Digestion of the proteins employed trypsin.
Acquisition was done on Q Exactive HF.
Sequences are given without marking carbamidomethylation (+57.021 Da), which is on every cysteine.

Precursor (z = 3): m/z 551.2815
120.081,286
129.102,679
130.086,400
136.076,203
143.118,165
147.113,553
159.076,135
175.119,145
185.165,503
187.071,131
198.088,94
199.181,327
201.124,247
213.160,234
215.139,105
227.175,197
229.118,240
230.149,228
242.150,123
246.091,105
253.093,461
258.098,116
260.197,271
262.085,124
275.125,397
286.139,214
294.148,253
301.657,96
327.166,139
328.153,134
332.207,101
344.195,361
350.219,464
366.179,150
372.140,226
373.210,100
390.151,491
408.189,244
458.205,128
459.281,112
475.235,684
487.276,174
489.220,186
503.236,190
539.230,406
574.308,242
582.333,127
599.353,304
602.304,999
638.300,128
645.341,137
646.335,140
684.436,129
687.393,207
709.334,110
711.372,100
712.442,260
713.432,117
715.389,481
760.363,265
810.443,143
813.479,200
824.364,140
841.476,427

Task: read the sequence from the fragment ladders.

In neutral form, the 3+ precursor at m/z 551.2815 has a mass of 1650.823 Da.

Series: y; read from: C-terminus; start: water plus a proton (19.018):
y1 147.113: +128.095 = K
y2 294.148: +147.035 = M(+15.99)
y3 408.189: +114.041 = N
y4 539.230: +131.041 = M
y5 638.300: +99.070 = V
y6 709.334: +71.034 = A
y7 824.364: +115.030 = D
Difference between MH+ and the last y ion: 827.47 = a gap that this step does not resolve

From a start of one proton (1.007), the b ions read from the N-terminal end:
b2 213.160: +212.153 = maybe L/I + V; order not shown
b3 350.219: +137.059 = H
b4 487.276: +137.057 = H
b5 602.304: +115.028 = D
b6 715.389: +113.085 = L/I

Joining the ladders at b 715.389 and y 824.364: 113.08 = L/I

Result: [212.153 Da]HHDLLDAVMNM(ox)K, incomplete where a mass is shown. L = Leu or Ile.

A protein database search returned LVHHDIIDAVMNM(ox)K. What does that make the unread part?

212.153: LV, 212.152 by calculation
The whole peptide comes to 1650.822 Da, against 1650.823 measured.

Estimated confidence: 98%
Fragment matches:
b5: 602.304
y4-CH4SO: 475.235
y1-H2O: 129.102
y1: 147.113
a2: 185.165
int(HHD): 390.151
b6: 715.389
b3: 350.219
y4: 539.230
y1-NH3: 130.086
y3-CH4SO: 344.195
y7-CH4SO: 760.363
y2: 294.148
y3: 408.189
a5: 574.308
b2: 213.160
y2-CH4SO: 230.149
int(DAV): 286.139
a6: 687.393
int(HHDI): 503.236
int(VHHD): 489.220
b4: 487.276
int(HDI): 366.179
y7: 824.364
y6-CH4SO: 645.341
y5: 638.300
a4: 459.281
y6: 709.334
b3-H2O: 332.207
b5++: 301.657